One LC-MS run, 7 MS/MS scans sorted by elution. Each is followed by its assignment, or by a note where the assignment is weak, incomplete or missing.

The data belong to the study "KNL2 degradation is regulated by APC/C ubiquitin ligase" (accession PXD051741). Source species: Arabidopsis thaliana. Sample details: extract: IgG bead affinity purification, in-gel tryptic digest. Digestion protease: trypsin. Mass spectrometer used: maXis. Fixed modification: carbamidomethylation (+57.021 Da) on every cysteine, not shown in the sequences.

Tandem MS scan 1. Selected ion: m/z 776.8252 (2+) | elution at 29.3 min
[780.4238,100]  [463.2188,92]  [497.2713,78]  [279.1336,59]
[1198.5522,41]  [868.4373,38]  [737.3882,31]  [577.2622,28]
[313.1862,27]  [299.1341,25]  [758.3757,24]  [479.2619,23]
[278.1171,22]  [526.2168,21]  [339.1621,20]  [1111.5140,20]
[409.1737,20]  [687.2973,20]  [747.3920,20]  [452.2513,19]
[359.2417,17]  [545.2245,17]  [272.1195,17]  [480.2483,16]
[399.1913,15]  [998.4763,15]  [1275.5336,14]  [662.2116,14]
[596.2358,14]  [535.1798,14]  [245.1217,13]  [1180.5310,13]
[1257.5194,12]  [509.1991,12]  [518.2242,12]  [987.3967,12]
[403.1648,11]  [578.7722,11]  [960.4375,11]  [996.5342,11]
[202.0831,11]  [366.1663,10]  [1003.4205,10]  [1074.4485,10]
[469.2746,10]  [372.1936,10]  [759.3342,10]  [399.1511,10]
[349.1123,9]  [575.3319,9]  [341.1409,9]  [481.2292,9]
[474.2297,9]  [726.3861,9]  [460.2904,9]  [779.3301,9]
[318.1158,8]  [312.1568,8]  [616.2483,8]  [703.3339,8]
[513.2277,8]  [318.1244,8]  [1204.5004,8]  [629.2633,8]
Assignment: EGETQTQTEAEAMQ
Confidence in the match: medium
Other candidates: none in contention
Precursor neutral mass: 1551.636 Da
Matched peaks:
[780.4238,100](unknown)  [463.2188,92](unknown)  [497.2713,78](unknown)  [279.1336,59](unknown)
[1198.5522,41](unknown)  [868.4373,38](unknown)  [737.3882,31](unknown)  [577.2622,28](unknown)
[313.1862,27](unknown)  [299.1341,25](unknown)  [758.3757,24](unknown)  [479.2619,23](unknown)
[278.1171,22](y2)  [526.2168,21](unknown)  [339.1621,20](unknown)  [1111.5140,20](unknown)
[409.1737,20](unknown)  [687.2973,20](unknown)  [747.3920,20](unknown)  [452.2513,19](unknown)
[359.2417,17](unknown)  [545.2245,17](b5)  [272.1195,17](unknown)  [480.2483,16](unknown)
[399.1913,15](unknown)  [998.4763,15](unknown)  [1275.5336,14](b12)  [662.2116,14](unknown)
[596.2358,14](unknown)  [535.1798,14](unknown)  [245.1217,13](unknown)  [1180.5310,13](unknown)
[1257.5194,12](b12-H2O)  [509.1991,12](unknown)  [518.2242,12](unknown)  [987.3967,12](b9-NH3)
[403.1648,11](unknown)  [578.7722,11](unknown)  [960.4375,11](unknown)  [996.5342,11](unknown)
[202.0831,11](unknown)  [366.1663,10](unknown)  [1003.4205,10](unknown)  [1074.4485,10](unknown)
[469.2746,10](unknown)  [372.1936,10](unknown)  [759.3342,10](unknown)  [399.1511,10](b4-H2O)
[349.1123,9](unknown)  [575.3319,9](unknown)  [341.1409,9](unknown)  [481.2292,9](unknown)
[474.2297,9](unknown)  [726.3861,9](unknown)  [460.2904,9](unknown)  [779.3301,9](y7)
[318.1158,8](unknown)  [312.1568,8](unknown)  [616.2483,8](unknown)  [703.3339,8](unknown)
[513.2277,8](unknown)  [318.1244,8](unknown)  [1204.5004,8](b11)  [629.2633,8](unknown)

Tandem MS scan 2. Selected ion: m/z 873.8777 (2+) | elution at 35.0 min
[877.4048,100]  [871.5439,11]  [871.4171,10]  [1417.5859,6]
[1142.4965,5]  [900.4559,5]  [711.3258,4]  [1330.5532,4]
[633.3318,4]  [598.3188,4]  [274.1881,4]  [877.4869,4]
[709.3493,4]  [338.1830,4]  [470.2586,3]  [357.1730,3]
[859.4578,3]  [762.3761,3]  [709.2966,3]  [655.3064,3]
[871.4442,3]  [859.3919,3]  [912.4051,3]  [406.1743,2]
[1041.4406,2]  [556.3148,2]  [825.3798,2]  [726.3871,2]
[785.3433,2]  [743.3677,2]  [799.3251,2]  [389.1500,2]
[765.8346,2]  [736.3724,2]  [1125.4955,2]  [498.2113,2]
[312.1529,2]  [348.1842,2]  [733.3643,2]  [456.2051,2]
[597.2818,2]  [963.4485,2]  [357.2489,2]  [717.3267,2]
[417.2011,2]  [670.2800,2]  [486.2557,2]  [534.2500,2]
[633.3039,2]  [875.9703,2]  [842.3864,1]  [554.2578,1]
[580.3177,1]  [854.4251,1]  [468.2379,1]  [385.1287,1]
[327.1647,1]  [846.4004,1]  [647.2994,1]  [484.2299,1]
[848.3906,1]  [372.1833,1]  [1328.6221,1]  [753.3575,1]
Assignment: ESISGMTEQETTDYR
Confidence in the match: fairly high
Other candidates: none in contention
Backbone bonds with an ion: 9 of 14 | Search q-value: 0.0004 | Precursor neutral mass: 1745.741 Da | Cleavage: one end was not made by the enzyme
Matched peaks:
[877.4048,100](unknown)  [871.5439,11](unknown)  [871.4171,10](unknown)  [1417.5859,6](y12)
[1142.4965,5](y9)  [900.4559,5](unknown)  [711.3258,4](unknown)  [1330.5532,4](y11)
[633.3318,4](unknown)  [598.3188,4](unknown)  [274.1881,4](unknown)  [877.4869,4](unknown)
[709.3493,4](unknown)  [338.1830,4](y2)  [470.2586,3](unknown)  [357.1730,3](unknown)
[859.4578,3](unknown)  [762.3761,3](unknown)  [709.2966,3](y12++)  [655.3064,3](y5)
[871.4442,3](unknown)  [859.3919,3](unknown)  [912.4051,3](y7)  [406.1743,2](unknown)
[1041.4406,2](y8)  [556.3148,2](unknown)  [825.3798,2](unknown)  [726.3871,2](unknown)
[785.3433,2](unknown)  [743.3677,2](unknown)  [799.3251,2](unknown)  [389.1500,2](unknown)
[765.8346,2](y13++)  [736.3724,2](unknown)  [1125.4955,2](unknown)  [498.2113,2](unknown)
[312.1529,2](b3-H2O)  [348.1842,2](unknown)  [733.3643,2](unknown)  [456.2051,2](b5-H2O)
[597.2818,2](unknown)  [963.4485,2](unknown)  [357.2489,2](unknown)  [717.3267,2](unknown)
[417.2011,2](b4)  [670.2800,2](unknown)  [486.2557,2](unknown)  [534.2500,2](unknown)
[633.3039,2](unknown)  [875.9703,2](unknown)  [842.3864,1](unknown)  [554.2578,1](y4)
[580.3177,1](unknown)  [854.4251,1](unknown)  [468.2379,1](unknown)  [385.1287,1](unknown)
[327.1647,1](unknown)  [846.4004,1](unknown)  [647.2994,1](unknown)  [484.2299,1](unknown)
[848.3906,1](unknown)  [372.1833,1](unknown)  [1328.6221,1](unknown)  [753.3575,1](unknown)

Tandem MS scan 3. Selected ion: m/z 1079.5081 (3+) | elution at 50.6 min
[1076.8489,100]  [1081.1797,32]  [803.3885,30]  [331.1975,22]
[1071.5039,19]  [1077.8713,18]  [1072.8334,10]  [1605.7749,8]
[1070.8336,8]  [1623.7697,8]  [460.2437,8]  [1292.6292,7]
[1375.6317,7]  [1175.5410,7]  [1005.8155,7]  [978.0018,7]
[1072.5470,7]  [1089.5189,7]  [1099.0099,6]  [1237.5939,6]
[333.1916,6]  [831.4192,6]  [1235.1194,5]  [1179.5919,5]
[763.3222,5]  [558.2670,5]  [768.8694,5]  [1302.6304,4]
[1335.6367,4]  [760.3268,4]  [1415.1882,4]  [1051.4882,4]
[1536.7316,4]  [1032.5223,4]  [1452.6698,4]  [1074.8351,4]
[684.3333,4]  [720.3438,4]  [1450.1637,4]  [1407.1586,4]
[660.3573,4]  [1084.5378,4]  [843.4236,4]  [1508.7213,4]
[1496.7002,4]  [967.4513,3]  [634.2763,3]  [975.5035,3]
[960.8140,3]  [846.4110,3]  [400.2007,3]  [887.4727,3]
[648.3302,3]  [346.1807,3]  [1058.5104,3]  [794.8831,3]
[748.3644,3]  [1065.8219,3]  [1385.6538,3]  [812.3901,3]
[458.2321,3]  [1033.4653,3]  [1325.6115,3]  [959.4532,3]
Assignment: PFTSSNEPVVLTSSSEPVDNKEEDLSDWK
Confidence in the match: fairly high
Other candidates: none in contention
Backbone bonds with an ion: 10 of 28 | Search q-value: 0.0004 | Species: Arabidopsis thaliana | Precursor neutral mass: 3235.502 Da
Matched peaks:
[1076.8489,100](unknown)  [1081.1797,32](unknown)  [803.3885,30](unknown)  [331.1975,22](unknown)
[1071.5039,19](unknown)  [1077.8713,18](unknown)  [1072.8334,10](unknown)  [1605.7749,8](unknown)
[1070.8336,8](unknown)  [1623.7697,8](unknown)  [460.2437,8](unknown)  [1292.6292,7](unknown)
[1375.6317,7](unknown)  [1175.5410,7](unknown)  [1005.8155,7](unknown)  [978.0018,7](unknown)
[1072.5470,7](unknown)  [1089.5189,7](unknown)  [1099.0099,6](unknown)  [1237.5939,6](b23++)
[333.1916,6](y2)  [831.4192,6](unknown)  [1235.1194,5](unknown)  [1179.5919,5](unknown)
[763.3222,5](b7)  [558.2670,5](unknown)  [768.8694,5](unknown)  [1302.6304,4](unknown)
[1335.6367,4](unknown)  [760.3268,4](unknown)  [1415.1882,4](unknown)  [1051.4882,4](unknown)
[1536.7316,4](b28-H2O++)  [1032.5223,4](unknown)  [1452.6698,4](b27++)  [1074.8351,4](unknown)
[684.3333,4](unknown)  [720.3438,4](unknown)  [1450.1637,4](unknown)  [1407.1586,4](unknown)
[660.3573,4](unknown)  [1084.5378,4](unknown)  [843.4236,4](unknown)  [1508.7213,4](unknown)
[1496.7002,4](y27++)  [967.4513,3](unknown)  [634.2763,3](b6)  [975.5035,3](unknown)
[960.8140,3](unknown)  [846.4110,3](unknown)  [400.2007,3](unknown)  [887.4727,3](unknown)
[648.3302,3](y5)  [346.1807,3](b3)  [1058.5104,3](b10)  [794.8831,3](unknown)
[748.3644,3](unknown)  [1065.8219,3](unknown)  [1385.6538,3](unknown)  [812.3901,3](unknown)
[458.2321,3](unknown)  [1033.4653,3](y18++)  [1325.6115,3](unknown)  [959.4532,3](b9)

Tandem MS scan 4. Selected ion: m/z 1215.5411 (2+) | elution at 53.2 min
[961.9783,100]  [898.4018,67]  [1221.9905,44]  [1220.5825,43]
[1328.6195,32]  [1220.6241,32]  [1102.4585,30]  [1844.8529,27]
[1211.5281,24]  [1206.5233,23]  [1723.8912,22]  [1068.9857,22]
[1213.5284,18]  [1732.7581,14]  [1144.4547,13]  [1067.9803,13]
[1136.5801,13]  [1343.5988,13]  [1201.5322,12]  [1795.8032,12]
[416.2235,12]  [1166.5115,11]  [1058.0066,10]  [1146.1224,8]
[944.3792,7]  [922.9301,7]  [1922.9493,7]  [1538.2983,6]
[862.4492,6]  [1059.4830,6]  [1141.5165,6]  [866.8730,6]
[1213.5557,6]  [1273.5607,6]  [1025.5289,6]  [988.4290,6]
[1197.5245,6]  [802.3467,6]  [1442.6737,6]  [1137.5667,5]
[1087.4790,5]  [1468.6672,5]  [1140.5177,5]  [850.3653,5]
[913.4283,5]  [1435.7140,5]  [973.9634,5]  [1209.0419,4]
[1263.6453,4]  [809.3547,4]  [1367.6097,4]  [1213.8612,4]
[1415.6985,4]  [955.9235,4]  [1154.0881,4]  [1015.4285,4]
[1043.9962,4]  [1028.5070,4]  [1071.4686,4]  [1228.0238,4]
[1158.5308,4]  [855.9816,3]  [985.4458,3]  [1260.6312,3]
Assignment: EVEDSELADVAAVSAGNNHEVGSM
Confidence in the match: fairly high
Other candidates: none in contention
Backbone bonds with an ion: 9 of 23 | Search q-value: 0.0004 | Precursor neutral mass: 2429.068 Da | Cleavage: one end was not made by the enzyme
Matched peaks:
[961.9783,100](unknown)  [898.4018,67](unknown)  [1221.9905,44](unknown)  [1220.5825,43](unknown)
[1328.6195,32](b13)  [1220.6241,32](unknown)  [1102.4585,30](y11)  [1844.8529,27](unknown)
[1211.5281,24](b12-H2O)  [1206.5233,23](parent-H2O++)  [1723.8912,22](unknown)  [1068.9857,22](b21++)
[1213.5284,18](unknown)  [1732.7581,14](unknown)  [1144.4547,13](unknown)  [1067.9803,13](unknown)
[1136.5801,13](unknown)  [1343.5988,13](y14)  [1201.5322,12](y12)  [1795.8032,12](unknown)
[416.2235,12](unknown)  [1166.5115,11](unknown)  [1058.0066,10](unknown)  [1146.1224,8](unknown)
[944.3792,7](y9)  [922.9301,7](unknown)  [1922.9493,7](unknown)  [1538.2983,6](unknown)
[862.4492,6](unknown)  [1059.4830,6](a10)  [1141.5165,6](b11-H2O 13C)  [866.8730,6](unknown)
[1213.5557,6](unknown)  [1273.5607,6](unknown)  [1025.5289,6](unknown)  [988.4290,6](unknown)
[1197.5245,6](unknown)  [802.3467,6](b7)  [1442.6737,6](y15)  [1137.5667,5](unknown)
[1087.4790,5](b10)  [1468.6672,5](b15-H2O)  [1140.5177,5](b11-H2O)  [850.3653,5](unknown)
[913.4283,5](unknown)  [1435.7140,5](unknown)  [973.9634,5](unknown)  [1209.0419,4](unknown)
[1263.6453,4](unknown)  [809.3547,4](unknown)  [1367.6097,4](unknown)  [1213.8612,4](unknown)
[1415.6985,4](unknown)  [955.9235,4](unknown)  [1154.0881,4](unknown)  [1015.4285,4](y10)
[1043.9962,4](unknown)  [1028.5070,4](unknown)  [1071.4686,4](unknown)  [1228.0238,4](unknown)
[1158.5308,4](b11)  [855.9816,3](unknown)  [985.4458,3](unknown)  [1260.6312,3](unknown)

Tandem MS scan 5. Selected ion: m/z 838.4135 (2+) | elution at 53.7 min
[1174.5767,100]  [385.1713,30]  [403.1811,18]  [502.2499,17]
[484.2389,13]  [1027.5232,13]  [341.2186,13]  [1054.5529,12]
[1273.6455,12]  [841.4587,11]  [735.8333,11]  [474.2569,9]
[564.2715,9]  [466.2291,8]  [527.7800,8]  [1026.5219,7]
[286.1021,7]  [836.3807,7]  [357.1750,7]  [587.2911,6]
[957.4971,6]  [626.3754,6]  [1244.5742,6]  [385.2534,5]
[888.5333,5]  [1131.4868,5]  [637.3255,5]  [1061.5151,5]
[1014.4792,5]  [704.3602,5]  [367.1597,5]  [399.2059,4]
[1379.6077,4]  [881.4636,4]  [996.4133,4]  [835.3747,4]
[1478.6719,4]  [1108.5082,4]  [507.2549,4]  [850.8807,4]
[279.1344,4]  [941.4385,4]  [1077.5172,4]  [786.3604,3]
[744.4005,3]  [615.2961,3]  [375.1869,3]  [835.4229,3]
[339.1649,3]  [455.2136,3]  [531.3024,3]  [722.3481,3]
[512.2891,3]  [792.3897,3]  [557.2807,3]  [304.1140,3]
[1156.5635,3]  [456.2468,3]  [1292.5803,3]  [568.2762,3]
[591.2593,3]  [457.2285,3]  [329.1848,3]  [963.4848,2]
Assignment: N(deam)STVVPGGGAIDMEISK
Confidence in the match: fairly high
Other candidates: none in contention
Backbone bonds with an ion: 6 of 16 | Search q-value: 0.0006 | Species: Arabidopsis thaliana | Precursor neutral mass: 1674.812 Da
Matched peaks:
[1174.5767,100](y12)  [385.1713,30](b4-H2O)  [403.1811,18](b4)  [502.2499,17](b5)
[484.2389,13](b5-H2O)  [1027.5232,13](unknown)  [341.2186,13](unknown)  [1054.5529,12](unknown)
[1273.6455,12](y13)  [841.4587,11](unknown)  [735.8333,11](unknown)  [474.2569,9](a5)
[564.2715,9](unknown)  [466.2291,8](unknown)  [527.7800,8](unknown)  [1026.5219,7](unknown)
[286.1021,7](b3-H2O)  [836.3807,7](unknown)  [357.1750,7](int GAID)  [587.2911,6](unknown)
[957.4971,6](unknown)  [626.3754,6](unknown)  [1244.5742,6](unknown)  [385.2534,5](unknown)
[888.5333,5](unknown)  [1131.4868,5](unknown)  [637.3255,5](y13++)  [1061.5151,5](unknown)
[1014.4792,5](unknown)  [704.3602,5](unknown)  [367.1597,5](unknown)  [399.2059,4](unknown)
[1379.6077,4](unknown)  [881.4636,4](unknown)  [996.4133,4](unknown)  [835.3747,4](unknown)
[1478.6719,4](unknown)  [1108.5082,4](unknown)  [507.2549,4](unknown)  [850.8807,4](unknown)
[279.1344,4](unknown)  [941.4385,4](unknown)  [1077.5172,4](y11)  [786.3604,3](unknown)
[744.4005,3](unknown)  [615.2961,3](unknown)  [375.1869,3](a4)  [835.4229,3](y7)
[339.1649,3](unknown)  [455.2136,3](unknown)  [531.3024,3](unknown)  [722.3481,3](unknown)
[512.2891,3](unknown)  [792.3897,3](unknown)  [557.2807,3](unknown)  [304.1140,3](b3)
[1156.5635,3](y12-H2O)  [456.2468,3](unknown)  [1292.5803,3](unknown)  [568.2762,3](unknown)
[591.2593,3](unknown)  [457.2285,3](unknown)  [329.1848,3](unknown)  [963.4848,2](y9)

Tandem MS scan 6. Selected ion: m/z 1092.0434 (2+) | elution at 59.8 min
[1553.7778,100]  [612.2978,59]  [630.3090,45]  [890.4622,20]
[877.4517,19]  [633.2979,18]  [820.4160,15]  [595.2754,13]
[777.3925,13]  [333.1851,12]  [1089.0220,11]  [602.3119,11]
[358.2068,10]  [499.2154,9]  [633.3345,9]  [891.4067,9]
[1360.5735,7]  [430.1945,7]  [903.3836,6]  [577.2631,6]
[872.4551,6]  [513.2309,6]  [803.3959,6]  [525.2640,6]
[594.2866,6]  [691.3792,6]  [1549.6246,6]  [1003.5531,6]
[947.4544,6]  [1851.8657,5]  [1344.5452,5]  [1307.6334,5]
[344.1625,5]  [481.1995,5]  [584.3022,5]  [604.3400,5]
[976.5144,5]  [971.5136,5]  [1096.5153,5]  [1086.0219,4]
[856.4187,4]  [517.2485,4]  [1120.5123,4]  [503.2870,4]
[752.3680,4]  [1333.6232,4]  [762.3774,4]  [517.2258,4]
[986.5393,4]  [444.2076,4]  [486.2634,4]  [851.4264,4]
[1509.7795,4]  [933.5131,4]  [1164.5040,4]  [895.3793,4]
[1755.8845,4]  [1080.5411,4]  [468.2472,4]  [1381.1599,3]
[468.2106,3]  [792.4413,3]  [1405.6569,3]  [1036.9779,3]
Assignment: GGEVSSIPYGM(ox)IVWSTGIGTR
Confidence in the match: high
Other candidates: none in contention
Backbone bonds with an ion: 10 of 20 | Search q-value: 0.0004 | Precursor neutral mass: 2182.072 Da
Matched peaks:
[1553.7778,100](y14)  [612.2978,59](b7-H2O)  [630.3090,45](b7)  [890.4622,20](unknown)
[877.4517,19](y8)  [633.2979,18](unknown)  [820.4160,15](unknown)  [595.2754,13](unknown)
[777.3925,13](y14++)  [333.1851,12](y3)  [1089.0220,11](unknown)  [602.3119,11](a7)
[358.2068,10](unknown)  [499.2154,9](b6-H2O)  [633.3345,9](unknown)  [891.4067,9](unknown)
[1360.5735,7](unknown)  [430.1945,7](b5)  [903.3836,6](unknown)  [577.2631,6](unknown)
[872.4551,6](unknown)  [513.2309,6](unknown)  [803.3959,6](unknown)  [525.2640,6](unknown)
[594.2866,6](unknown)  [691.3792,6](y7)  [1549.6246,6](unknown)  [1003.5531,6](unknown)
[947.4544,6](b10)  [1851.8657,5](unknown)  [1344.5452,5](unknown)  [1307.6334,5](unknown)
[344.1625,5](unknown)  [481.1995,5](unknown)  [584.3022,5](unknown)  [604.3400,5](y6)
[976.5144,5](y9)  [971.5136,5](unknown)  [1096.5153,5](unknown)  [1086.0219,4](unknown)
[856.4187,4](unknown)  [517.2485,4](unknown)  [1120.5123,4](unknown)  [503.2870,4](y5)
[752.3680,4](unknown)  [1333.6232,4](unknown)  [762.3774,4](unknown)  [517.2258,4](b6)
[986.5393,4](unknown)  [444.2076,4](unknown)  [486.2634,4](y5-NH3)  [851.4264,4](unknown)
[1509.7795,4](unknown)  [933.5131,4](unknown)  [1164.5040,4](unknown)  [895.3793,4](unknown)
[1755.8845,4](unknown)  [1080.5411,4](unknown)  [468.2472,4](unknown)  [1381.1599,3](unknown)
[468.2106,3](unknown)  [792.4413,3](unknown)  [1405.6569,3](unknown)  [1036.9779,3](unknown)

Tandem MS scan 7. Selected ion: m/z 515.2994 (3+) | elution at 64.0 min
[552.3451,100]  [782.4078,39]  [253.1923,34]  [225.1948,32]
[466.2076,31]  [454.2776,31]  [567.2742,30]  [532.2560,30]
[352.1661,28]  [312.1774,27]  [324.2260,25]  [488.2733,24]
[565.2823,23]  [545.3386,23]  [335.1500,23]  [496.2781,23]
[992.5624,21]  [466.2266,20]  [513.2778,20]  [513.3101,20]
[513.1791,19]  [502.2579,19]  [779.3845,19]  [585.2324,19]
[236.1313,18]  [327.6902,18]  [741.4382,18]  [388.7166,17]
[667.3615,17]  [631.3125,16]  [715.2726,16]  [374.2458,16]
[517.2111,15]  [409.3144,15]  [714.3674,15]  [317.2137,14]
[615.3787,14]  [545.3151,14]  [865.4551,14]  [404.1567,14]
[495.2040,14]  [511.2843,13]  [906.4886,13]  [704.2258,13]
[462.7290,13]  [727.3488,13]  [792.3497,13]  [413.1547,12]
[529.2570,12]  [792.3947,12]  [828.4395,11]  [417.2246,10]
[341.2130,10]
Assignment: (+26)-LLALDPLNDVHVAK
Confidence in the match: low
Other candidates: none in contention
Precursor neutral mass: 1542.876 Da
Matched peaks:
[552.3451,100](b5)  [782.4078,39](y7)  [253.1923,34](b2)  [225.1948,32](a2)
[466.2076,31](int NDVH)  [454.2776,31](y4)  [567.2742,30](unknown)  [532.2560,30](unknown)
[352.1661,28](unknown)  [312.1774,27](unknown)  [324.2260,25](b3)  [488.2733,24](y9-NH3++)
[565.2823,23](unknown)  [545.3386,23](unknown)  [335.1500,23](unknown)  [496.2781,23](unknown)
[992.5624,21](y9)  [466.2266,20](unknown)  [513.2778,20](unknown)  [513.3101,20](unknown)
[513.1791,19](unknown)  [502.2579,19](unknown)  [779.3845,19](unknown)  [585.2324,19](unknown)
[236.1313,18](unknown)  [327.6902,18](unknown)  [741.4382,18](unknown)  [388.7166,17](unknown)
[667.3615,17](unknown)  [631.3125,16](unknown)  [715.2726,16](unknown)  [374.2458,16](unknown)
[517.2111,15](unknown)  [409.3144,15](unknown)  [714.3674,15](unknown)  [317.2137,14](y3)
[615.3787,14](unknown)  [545.3151,14](unknown)  [865.4551,14](unknown)  [404.1567,14](unknown)
[495.2040,14](unknown)  [511.2843,13](unknown)  [906.4886,13](unknown)  [704.2258,13](unknown)
[462.7290,13](unknown)  [727.3488,13](unknown)  [792.3497,13](unknown)  [413.1547,12](unknown)
[529.2570,12](unknown)  [792.3947,12](unknown)  [828.4395,11](unknown)  [417.2246,10](unknown)
[341.2130,10](unknown)